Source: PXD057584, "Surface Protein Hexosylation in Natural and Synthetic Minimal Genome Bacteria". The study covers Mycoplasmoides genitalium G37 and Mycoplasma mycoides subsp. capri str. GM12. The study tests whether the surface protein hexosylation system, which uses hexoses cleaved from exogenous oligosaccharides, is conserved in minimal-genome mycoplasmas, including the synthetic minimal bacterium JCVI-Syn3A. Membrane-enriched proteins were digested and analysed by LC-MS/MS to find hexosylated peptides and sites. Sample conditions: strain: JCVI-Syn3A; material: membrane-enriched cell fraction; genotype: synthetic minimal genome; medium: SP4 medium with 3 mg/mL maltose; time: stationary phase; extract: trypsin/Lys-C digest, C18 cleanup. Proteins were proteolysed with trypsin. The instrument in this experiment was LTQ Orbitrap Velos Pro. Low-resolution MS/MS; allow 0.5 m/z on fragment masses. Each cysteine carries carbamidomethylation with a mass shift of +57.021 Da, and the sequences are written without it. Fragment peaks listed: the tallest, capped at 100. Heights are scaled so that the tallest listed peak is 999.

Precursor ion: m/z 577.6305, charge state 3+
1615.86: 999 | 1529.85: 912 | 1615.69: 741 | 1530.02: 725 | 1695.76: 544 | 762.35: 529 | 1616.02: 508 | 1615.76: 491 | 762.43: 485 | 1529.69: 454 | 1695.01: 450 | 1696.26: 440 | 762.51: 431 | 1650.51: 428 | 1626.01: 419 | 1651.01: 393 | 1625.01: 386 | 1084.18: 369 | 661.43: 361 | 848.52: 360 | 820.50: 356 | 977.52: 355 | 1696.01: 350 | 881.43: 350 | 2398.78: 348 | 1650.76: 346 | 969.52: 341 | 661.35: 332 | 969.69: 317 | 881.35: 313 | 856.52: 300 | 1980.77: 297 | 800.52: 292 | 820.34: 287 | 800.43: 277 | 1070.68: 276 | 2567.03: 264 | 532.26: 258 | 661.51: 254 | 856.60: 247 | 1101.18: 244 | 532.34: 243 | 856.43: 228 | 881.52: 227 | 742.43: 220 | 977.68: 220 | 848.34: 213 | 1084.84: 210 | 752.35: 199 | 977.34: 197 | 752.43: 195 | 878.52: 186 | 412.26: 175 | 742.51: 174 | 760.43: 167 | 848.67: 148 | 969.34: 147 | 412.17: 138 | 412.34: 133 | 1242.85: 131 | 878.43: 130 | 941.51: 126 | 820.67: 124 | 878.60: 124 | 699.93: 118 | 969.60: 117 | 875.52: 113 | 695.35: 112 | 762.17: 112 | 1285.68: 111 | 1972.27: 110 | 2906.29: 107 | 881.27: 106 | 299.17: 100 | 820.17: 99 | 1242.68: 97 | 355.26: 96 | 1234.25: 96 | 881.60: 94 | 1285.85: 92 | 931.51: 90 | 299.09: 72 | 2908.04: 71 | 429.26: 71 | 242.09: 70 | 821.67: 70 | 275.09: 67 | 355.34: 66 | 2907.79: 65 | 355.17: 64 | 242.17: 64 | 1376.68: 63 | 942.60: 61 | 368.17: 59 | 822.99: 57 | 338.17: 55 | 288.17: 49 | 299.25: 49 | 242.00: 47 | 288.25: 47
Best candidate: KILEEDQLTEDELR
ID confidence: 90%
Chemical formula: C73H123N19O29
Calculated mass: 1729.8734 Da
Precursor mass error: -2.2 ppm
Residues the ladder does not order: K1-I2, E4-Q7, D11-E12, L13-R14
Ions assigned: 288.17 y2 +LR, 532.26 y4 +DE, 661.43 y5 +E, 762.35 y6 +T, 875.52 y7 +L, 1376.68 y11, 242.09 b2 +KI, 355.26 b3 +L, 856.52 b7, 969.52 b8 +L, 1070.68 b9 +T, 338.17 b3-NH3